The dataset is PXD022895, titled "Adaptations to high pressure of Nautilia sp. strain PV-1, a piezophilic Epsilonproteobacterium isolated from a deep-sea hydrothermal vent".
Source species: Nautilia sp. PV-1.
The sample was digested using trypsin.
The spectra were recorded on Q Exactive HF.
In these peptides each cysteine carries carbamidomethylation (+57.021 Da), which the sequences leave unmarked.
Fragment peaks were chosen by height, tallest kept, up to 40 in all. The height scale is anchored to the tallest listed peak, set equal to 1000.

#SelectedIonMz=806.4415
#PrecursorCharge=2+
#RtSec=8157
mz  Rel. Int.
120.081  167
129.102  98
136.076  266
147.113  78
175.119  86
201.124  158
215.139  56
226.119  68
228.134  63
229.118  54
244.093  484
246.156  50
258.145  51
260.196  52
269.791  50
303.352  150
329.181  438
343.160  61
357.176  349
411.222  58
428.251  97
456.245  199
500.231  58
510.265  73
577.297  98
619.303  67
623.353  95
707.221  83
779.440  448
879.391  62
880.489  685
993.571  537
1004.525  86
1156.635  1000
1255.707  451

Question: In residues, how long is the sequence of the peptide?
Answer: Length: 15 residues.

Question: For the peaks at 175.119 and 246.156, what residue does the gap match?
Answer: Delta = 71.037; match: alanine (A) (residue mass 71.037).

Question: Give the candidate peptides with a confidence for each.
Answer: AGDIVYLTGVIYTAR
Confidence: 0.99

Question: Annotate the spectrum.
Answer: imm. Y = 136.08; y1 = 175.12; int. DI-CO = 201.12; int. LT = 215.14; int. DI = 229.12; b3 = 244.09; y2 = 246.16; int. TGV = 258.15; a4 = 329.18; b4 = 357.18; a5 = 428.25; b5 = 456.25; y4 = 510.27; b6 = 619.30; y5 = 623.35; y7 = 779.44; y8 = 880.49; y9 = 993.57; y10 = 1156.64; y11 = 1255.71